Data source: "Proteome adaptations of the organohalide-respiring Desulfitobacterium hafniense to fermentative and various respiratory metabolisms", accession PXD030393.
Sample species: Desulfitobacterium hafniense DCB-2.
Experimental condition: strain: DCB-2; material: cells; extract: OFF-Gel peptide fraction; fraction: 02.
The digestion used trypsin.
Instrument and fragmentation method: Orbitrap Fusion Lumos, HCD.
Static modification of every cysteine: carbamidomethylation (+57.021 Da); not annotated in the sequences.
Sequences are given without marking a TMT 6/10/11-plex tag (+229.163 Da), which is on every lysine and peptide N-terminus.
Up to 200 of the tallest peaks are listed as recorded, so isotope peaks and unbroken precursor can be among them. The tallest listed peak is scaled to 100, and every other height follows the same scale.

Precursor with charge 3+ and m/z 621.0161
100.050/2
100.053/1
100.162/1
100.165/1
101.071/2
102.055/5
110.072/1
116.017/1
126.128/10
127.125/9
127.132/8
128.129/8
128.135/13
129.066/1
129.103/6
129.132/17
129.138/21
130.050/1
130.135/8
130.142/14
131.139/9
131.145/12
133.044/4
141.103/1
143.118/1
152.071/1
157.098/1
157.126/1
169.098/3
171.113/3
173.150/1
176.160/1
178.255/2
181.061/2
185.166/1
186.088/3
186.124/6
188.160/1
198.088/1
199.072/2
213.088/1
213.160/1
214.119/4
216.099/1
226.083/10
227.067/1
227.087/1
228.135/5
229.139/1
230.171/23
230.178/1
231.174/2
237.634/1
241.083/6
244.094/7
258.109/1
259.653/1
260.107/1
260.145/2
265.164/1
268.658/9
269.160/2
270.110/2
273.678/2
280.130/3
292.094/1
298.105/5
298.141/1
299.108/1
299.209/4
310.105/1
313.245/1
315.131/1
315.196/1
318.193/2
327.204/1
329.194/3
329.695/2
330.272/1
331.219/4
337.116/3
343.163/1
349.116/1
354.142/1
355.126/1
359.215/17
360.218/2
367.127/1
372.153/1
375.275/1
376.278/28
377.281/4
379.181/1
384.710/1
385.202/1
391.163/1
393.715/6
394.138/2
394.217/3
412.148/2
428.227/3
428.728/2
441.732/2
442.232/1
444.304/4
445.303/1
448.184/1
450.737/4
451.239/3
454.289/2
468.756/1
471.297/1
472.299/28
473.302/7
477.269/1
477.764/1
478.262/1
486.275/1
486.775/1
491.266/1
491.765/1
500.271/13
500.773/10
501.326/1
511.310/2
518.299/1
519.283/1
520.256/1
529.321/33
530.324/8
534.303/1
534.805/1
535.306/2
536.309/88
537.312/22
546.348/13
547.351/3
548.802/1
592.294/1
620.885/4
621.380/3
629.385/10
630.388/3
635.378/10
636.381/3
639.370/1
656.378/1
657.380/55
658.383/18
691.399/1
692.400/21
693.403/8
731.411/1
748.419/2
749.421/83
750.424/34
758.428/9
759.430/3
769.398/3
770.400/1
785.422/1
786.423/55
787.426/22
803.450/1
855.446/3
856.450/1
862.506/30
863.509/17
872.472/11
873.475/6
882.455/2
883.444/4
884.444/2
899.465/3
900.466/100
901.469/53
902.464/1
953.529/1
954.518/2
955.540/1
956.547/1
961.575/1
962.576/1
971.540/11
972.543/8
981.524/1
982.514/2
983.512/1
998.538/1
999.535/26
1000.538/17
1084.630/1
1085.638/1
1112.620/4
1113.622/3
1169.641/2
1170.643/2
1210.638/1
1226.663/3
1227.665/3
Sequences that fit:
  ELGQENVLGGVCK: very high
Mods: only the fixed ones; Formula: C74[13C]8H139N19[15N]2O25S; Error: +4.5 ppm; Taxon: Desulfitobacterium hafniense
What each peak is: 101.071 immonium Q, 102.055 immonium E, 126.128 reporter, 127.125 reporter, 127.132 reporter, 128.129 reporter, 128.135 reporter, 129.103 int. GV-28, 129.132 reporter, 129.138 reporter, 130.135 reporter, 130.142 reporter, 131.139 reporter, 131.145 reporter, 133.044 immonium C(cam), 143.118 int. LG-28, 157.098 int. GV, 171.113 int. LG, 185.166 int. VL-28, 186.088 int. GQ, 186.124 int. NV-28, 213.160 int. VL, 214.119 int. NV, 216.099 int. EN-28, 226.083 int. EN-18, 227.087 int. EN-18 13C, 228.135 int. LGG, 229.139 int. LGG 13C, 230.171 cleaved tag, 231.174 cleaved tag 13C, 244.094 int. EN, 258.109 int. QE, 260.107 int. VC, 260.145 y2-17^2, 268.658 y2^2, 269.160 y2^2 13C, 315.131 int. GQE, 318.193 y3^2, 327.204 int. NVL, 331.219 a1, 343.163 int. ENV, 354.142 int. QEN-18, 359.215 b1, 360.218 b1 13C, 372.153 int. QEN, 376.278 y1, 377.281 y1 13C, 444.304 a2, 454.289 b2-18, 472.299 b2, 473.302 b2 13C, 501.326 a3, 511.310 b3-18, 518.299 y2-18, 519.283 y2-17, 529.321 b3, 530.324 b3 13C, 536.309 y2, 537.312 y2 13C, 629.385 a4, 630.388 a4 13C, 635.378 y3, 636.381 y3 13C, 639.370 b4-18, 657.380 b4, 658.383 b4 13C, 692.400 y4, 693.403 y4 13C, 749.421 y5, 750.424 y5 13C, 758.428 a5, 759.430 a5 13C, 769.398 b5-17, 770.400 b5-17 13C, 786.423 b5, 787.426 b5 13C, 862.506 y6, 863.509 y6 13C, 872.472 a6, 873.475 a6 13C, 882.455 b6-18, 883.444 b6-17, 884.444 b6-17 13C, 900.466 b6, 901.469 b6 13C, 961.575 y7, 962.576 y7 13C, 971.540 a7, 972.543 a7 13C, 981.524 b7-18, 982.514 b7-17, 983.512 b7-17 13C, 999.535 b7, 1000.538 b7 13C, 1084.630 a8, 1085.638 a8 13C, 1112.620 b8, 1113.622 b8 13C, 1169.641 b9, 1170.643 b9 13C, 1226.663 b10, 1227.665 b10 13C